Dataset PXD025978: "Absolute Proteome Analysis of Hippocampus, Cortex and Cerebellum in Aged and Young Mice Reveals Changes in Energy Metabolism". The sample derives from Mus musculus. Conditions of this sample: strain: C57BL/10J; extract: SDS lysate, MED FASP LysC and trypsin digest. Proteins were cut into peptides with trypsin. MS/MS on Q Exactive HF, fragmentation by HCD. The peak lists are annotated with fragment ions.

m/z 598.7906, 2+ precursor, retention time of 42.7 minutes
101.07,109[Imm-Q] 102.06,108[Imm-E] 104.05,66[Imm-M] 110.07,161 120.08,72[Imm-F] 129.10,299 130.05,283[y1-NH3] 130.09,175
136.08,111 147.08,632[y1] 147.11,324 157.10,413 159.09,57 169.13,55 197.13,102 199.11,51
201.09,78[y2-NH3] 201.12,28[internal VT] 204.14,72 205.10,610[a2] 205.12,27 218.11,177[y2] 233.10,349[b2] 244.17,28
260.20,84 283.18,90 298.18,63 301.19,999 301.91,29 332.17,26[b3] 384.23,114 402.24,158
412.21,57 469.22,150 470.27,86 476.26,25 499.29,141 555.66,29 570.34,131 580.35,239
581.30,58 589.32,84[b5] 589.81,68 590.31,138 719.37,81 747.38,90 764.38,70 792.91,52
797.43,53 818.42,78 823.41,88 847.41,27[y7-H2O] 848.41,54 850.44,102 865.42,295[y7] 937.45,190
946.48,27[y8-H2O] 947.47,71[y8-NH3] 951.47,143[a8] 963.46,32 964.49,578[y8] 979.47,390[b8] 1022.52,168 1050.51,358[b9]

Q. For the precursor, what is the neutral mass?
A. 1195.567 Da [(m/z − 1.00728) × 2].

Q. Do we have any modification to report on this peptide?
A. No.

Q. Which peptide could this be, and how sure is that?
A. TMVTRFNEAQ
Reliability: near certain
Also possible: none in contention

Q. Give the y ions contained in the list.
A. y1, y2, y7 and y8.

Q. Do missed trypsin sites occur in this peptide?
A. 1, on the C-terminal side of R5.

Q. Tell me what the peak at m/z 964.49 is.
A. The signal at m/z 964.49 is annotated y8: the last 8 residues (VTRFNEAQ), charge 1+.

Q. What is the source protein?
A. RNA-binding protein 10 (Rbm10, Q99KG3), residues 921 to 930.